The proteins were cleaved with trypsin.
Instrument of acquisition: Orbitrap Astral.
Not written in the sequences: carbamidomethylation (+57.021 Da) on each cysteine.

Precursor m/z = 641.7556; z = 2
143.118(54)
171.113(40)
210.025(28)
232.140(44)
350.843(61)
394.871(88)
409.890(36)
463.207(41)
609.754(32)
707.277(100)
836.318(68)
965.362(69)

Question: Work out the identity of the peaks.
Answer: 232.140 y2; 463.207 y4; 707.277 y6; 836.318 y7; 965.362 y8; 171.113 b2; 143.118 a2; 609.754 precursor-CH4SO(2+)

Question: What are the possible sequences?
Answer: {"GIM[Oxidation]EEDEACGR": 0.99}

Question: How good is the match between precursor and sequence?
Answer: The calculated m/z comes out at 641.7556, for an error of +0.1 ppm.